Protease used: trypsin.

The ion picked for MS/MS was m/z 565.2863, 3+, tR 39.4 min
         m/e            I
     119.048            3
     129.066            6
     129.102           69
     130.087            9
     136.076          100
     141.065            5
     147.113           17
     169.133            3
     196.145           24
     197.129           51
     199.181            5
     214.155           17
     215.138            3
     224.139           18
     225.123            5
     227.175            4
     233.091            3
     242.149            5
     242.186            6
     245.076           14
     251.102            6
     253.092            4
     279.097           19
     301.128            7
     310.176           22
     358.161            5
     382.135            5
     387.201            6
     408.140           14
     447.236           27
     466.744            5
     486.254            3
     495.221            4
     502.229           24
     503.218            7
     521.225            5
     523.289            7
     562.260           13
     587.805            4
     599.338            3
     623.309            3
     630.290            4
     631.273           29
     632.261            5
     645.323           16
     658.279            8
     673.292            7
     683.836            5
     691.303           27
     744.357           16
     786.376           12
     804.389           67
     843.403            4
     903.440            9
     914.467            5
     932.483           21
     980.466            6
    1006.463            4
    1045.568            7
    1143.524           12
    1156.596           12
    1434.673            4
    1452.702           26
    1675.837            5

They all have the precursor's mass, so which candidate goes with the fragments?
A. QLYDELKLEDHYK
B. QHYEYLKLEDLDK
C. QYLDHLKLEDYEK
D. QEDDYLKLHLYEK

A

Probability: 0.99
Peak assignments: y1-H2O at 129.102, y1-NH3 at 130.087, imm Y at 136.076, y1 at 147.113, a2 at 214.155, b2-H2O at 224.139, b2-NH3 at 225.123, b2 at 242.149, int. LK at 242.186, int. DE at 245.076, int. YD-CO at 251.102, int. DH at 253.092, int. YD at 279.097, int. HY at 301.128, y2 at 310.176, int. DEL at 358.161, int. EDH at 382.135, b3-H2O at 387.201, int. YDE at 408.140, y3 at 447.236, y7^2 at 466.744, int. DELK at 486.254, int. LEDH at 495.221, b4-H2O at 502.229, b4-NH3 at 503.218, int. LYDE at 521.225, y8^2 at 523.289, y4 at 562.260, y9^2 at 587.805, b5-H2O at 631.273, b5-NH3 at 632.261, y10^2 at 645.323, y5-H2O at 673.292, b11-H2O^2 at 683.836, y5 at 691.303, b6-H2O at 744.357, y6-H2O at 786.376, y6 at 804.389, y7-H2O at 914.467, y7 at 932.483, y8 at 1045.568, y9-H2O at 1156.596, y11 at 1452.702